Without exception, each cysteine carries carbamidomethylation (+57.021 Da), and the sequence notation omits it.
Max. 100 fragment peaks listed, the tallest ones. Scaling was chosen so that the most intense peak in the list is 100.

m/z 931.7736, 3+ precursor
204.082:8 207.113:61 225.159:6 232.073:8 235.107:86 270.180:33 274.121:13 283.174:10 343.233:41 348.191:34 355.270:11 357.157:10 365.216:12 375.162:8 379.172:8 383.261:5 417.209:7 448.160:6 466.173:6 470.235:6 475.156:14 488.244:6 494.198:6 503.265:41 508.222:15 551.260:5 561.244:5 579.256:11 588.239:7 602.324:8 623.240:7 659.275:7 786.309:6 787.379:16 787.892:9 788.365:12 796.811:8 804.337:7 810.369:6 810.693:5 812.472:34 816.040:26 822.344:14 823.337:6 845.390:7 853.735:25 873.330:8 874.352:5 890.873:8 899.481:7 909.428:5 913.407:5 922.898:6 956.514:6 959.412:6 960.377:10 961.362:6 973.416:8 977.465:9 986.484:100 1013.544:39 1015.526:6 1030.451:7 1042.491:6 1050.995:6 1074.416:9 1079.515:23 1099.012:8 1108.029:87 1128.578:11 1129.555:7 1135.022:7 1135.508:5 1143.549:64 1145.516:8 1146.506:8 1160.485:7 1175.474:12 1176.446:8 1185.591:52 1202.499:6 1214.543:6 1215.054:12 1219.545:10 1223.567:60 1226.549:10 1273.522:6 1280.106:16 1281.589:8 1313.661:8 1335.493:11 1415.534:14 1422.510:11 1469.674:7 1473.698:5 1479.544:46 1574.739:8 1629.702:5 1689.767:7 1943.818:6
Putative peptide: SFICAGGEPGKDTCKGDGGSPLVCPVK, 99%
Modifications: only the fixed ones; Elemental formula: C117H189N33O40S3; Calculated monoisotopic mass: 2792.2932 Da; Precursor mass error: +2.1 ppm; Matched intensity: 67%; Bonds covered: 18 of 26; Order not shown by the fragments: S1-F2, P9-K11, C14-K15, G19-S20, P21-L22, P25-K27
Peak identities:
ion	m/z
y19^2	986.484
y22^2	1108.029
b2	235.107
y23^2	1143.549
a2	207.113
y24^2	1223.567
y12	1185.591
y3	343.233
y4	503.265
y10	1013.544
b3	348.191
y7	812.472
y24^3	816.040
y25^3	853.735
y21^2	1079.515
y25^2	1280.106
b4	508.222
b8	822.344
int. IC	274.121
y24-NH3^2	1215.054
b5	579.256
y11	1128.578
int. VCP	357.157
b12	1219.545
int. PGK	283.174
y15^2	787.892
y19-H2O^2	977.465
y15	1574.739
b17^2	890.873
y5	602.324
int. CA	232.073
y22-H2O^2	1099.012
y16^2	845.390
y16	1689.767
y23-NH3^2	1135.022
b8-H2O	804.337
b12-NH3	1202.499
y9	956.514
y20^2	1050.995
y20-NH3^2	1042.491
y24-H2O^2	1214.543
a5	551.260
y14	1473.698
b5-H2O	561.244
Likely interfering peptide: VGLIGSCTNSSYEDM[+15.9949]GR/2 at m/z 931.41, with b3 270.180, y5 623.240, y6 786.309, y8 960.377, y9 1074.416, y11 1335.493, y13 1479.544

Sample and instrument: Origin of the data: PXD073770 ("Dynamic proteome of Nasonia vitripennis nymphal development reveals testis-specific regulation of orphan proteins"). The sample under study is from Nasonia vitripennis. Digestion of the proteins employed trypsin. Acquisition instrument: Q Exactive HF.